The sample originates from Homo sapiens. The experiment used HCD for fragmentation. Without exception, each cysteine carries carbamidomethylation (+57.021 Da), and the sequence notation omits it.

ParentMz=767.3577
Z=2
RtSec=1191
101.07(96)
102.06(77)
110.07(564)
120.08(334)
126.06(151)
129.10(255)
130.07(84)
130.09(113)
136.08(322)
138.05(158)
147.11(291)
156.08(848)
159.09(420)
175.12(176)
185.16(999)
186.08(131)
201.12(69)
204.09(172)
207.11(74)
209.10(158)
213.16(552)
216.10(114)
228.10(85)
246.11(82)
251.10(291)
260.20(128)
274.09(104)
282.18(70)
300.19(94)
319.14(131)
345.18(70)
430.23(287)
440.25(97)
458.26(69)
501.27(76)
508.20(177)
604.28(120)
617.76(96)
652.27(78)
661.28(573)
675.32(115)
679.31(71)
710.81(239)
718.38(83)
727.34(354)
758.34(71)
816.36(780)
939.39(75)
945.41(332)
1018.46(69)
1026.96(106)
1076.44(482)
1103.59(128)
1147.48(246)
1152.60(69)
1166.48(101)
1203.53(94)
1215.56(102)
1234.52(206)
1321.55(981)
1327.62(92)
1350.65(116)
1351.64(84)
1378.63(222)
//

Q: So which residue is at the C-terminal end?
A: That is histidine (H).

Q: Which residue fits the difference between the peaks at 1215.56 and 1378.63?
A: The spacing comes out at 163.07. That corresponds to tyrosine (Y), residue mass 163.06.

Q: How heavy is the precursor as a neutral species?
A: Mass (neutral) 1532.701 Da, computed as (m/z − 1.00728) × 2.

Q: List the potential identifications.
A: IVSSAMEPDREYH
Confidence: 0.99

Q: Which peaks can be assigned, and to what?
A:
a2	185.16
y11	1321.55
y1	156.08
y6	816.36
y11++	661.28
imm H	110.07
b2	213.16
y8	1076.44
y7	945.41
imm Y	136.08
y9	1147.48
y12++	710.81
b12	1378.63
y10	1234.52
y2	319.14
y4	604.28
b11	1215.56
b5-H2O	440.25
y10++	617.76
b3	300.19
SSA-H2O internal	228.10
SSA internal	246.11
y11-H2O++	652.27
imm E	102.06
prec-H2O++	758.34
b3-H2O	282.18
VSSA internal	345.18
b5	458.26

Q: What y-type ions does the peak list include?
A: y1, y2, y4, y6, y7, y8, y9, y10, y11 and y12.

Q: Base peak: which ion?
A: Peak m/z 185.16 -> a2: the first 2 residues (IV), charge 1+, minus CO.